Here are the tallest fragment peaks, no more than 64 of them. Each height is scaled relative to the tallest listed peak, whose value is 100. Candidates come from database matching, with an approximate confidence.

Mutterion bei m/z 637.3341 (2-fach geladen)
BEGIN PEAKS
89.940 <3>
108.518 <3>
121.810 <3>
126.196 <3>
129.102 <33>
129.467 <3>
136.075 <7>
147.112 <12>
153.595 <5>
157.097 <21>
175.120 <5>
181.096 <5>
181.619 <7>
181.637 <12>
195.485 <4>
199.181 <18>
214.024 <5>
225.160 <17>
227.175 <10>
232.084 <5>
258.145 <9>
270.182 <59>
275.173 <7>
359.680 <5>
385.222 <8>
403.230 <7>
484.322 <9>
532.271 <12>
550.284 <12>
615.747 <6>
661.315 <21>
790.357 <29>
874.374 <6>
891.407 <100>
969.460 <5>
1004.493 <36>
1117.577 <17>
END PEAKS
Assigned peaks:
| m/z | ion |
|---|---|
| 147.112 | y1+ +K |
| 275.173 | y2+ +Q |
| 403.230 | y3+ +Q |
| 532.271 | y4+ +E |
| 661.315 | y5+ +E |
| 790.357 | y6+ +E |
| 891.407 | y7+ +T |
| 1004.493 | y8+ +L |
| 1117.577 | y9+ +L |
| 157.097 | b2+ +GV |
| 270.182 | b3+ +L |
| 258.145 | y2-NH3+ |
| 385.222 | y3-H2O+ |
| 874.374 | y7-NH3+ |
| 550.284 | y9-H2O++ |
| 129.102 | a2+ |
| 199.181 | int(LL-CO) |
| 227.175 | int(LL) |
Putative peptide: GVLLTEEEQQK, confident, 99%
PTMs: none
Elemental formula: C54H92N14O21
Calculated mass: 1272.6561 Da
Precursor mass error: -2.0 ppm
Bonds covered: 9 of 10
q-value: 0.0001
Cleavage: one end was not made by the enzyme

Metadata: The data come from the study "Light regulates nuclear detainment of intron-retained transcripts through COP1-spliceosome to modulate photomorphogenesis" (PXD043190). Sample: Arabidopsis thaliana. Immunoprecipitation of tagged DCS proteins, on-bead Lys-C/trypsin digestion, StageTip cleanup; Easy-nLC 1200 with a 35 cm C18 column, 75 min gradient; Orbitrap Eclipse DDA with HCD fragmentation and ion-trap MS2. The digestion used trypsin. Peptide fragmentation: HCD.